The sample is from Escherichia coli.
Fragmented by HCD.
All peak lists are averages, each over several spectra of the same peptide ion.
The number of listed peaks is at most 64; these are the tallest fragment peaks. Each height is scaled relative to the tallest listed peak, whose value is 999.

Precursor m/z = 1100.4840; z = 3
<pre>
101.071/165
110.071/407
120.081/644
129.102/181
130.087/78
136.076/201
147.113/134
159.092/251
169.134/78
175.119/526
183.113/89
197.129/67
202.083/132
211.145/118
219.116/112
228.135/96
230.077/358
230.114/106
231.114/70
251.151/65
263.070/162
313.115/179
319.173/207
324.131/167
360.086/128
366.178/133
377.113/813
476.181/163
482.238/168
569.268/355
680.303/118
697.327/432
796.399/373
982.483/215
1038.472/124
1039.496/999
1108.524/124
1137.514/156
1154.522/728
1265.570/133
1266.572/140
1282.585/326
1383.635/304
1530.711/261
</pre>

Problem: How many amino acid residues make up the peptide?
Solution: Peptide length = 28 residues.

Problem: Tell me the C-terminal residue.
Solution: Residue: arginine (R).

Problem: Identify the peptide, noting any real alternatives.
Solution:
1) NDM[+15.9949]VEYFGEHLDGFVFTQN[+0.9840]GWVQSYGSR - 0.99

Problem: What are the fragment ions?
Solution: [(1039.496, "y9"), (377.113, "b3"), (1154.522, "y10"), (120.081, "imm. F"), (175.119, "y1"), (697.327, "y6"), (110.071, "imm. H"), (796.399, "y7"), (230.077, "b2"), (569.268, "y5"), (1282.585, "y11"), (1383.635, "y12"), (1530.711, "y13"), (159.092, "imm. W"), (982.483, "y8"), (319.173, "y3"), (136.076, "imm. Y"), (313.115, "b3-CH4SO"), (482.238, "y4"), (324.131, "GEH internal"), (101.071, "imm. Q"), (476.181, "b4"), (263.070, "DM[+15.9949] internal"), (1137.514, "y10-NH3"), (1266.572, "y22++"), (366.178, "HLD internal"), (1265.570, "y11-NH3"), (202.083, "a2"), (360.086, "b3-NH3"), (680.303, "y6-NH3"), (230.114, "TQ internal"), (228.135, "VQ internal"), (251.151, "HL internal")]

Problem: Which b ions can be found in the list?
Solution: b2, b3 and b4.

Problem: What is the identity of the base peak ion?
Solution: m/z 1039.496 is identified as y9, representing the last 9 residues (GWVQSYGSR), charge 1+.

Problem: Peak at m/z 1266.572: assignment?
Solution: m/z 1266.572 is assigned as y22++, that is, the last 22 residues (FGEHLDGFVFTQNGWVQSYGSR), charge 2+.